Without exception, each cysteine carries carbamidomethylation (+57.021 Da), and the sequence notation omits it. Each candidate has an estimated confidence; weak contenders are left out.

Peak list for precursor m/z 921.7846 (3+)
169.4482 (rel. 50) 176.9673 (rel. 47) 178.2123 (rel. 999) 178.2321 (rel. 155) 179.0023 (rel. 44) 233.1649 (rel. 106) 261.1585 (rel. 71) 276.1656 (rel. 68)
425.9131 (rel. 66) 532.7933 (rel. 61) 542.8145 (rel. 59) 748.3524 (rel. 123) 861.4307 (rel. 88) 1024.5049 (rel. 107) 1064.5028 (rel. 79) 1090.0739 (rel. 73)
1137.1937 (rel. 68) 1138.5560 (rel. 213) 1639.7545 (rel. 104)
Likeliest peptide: LFTFQFNNLGNTDINYIK[GG]DDTR
Match probability: 90%
Mods: a diglycine remnant of ubiquitin on K18 | Formula: C123H183N33O40 | Precursor error: +0.7 ppm | Explained intensity: 30% | From protein: Ubiquitin carboxyl-terminal hydrolase 15 (USP15, Q9Y4E8) | Taxon: Homo sapiens | Stretches of unproven order: L1-F2, T3-I14, K18-D20, T21-R22
Peak annotations: 233.1649 a2+, 261.1585 b2+, 276.1656 y2+, 748.3524 y5+, 861.4307 y6+, 1024.5049 y7+, 1138.5560 y8+

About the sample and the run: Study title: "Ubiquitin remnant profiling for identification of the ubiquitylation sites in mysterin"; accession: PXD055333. Sample species: Homo sapiens. Cleavage enzyme: trypsin. The mass spectrometer used was Orbitrap Fusion Lumos, with HCD as the fragmentation method.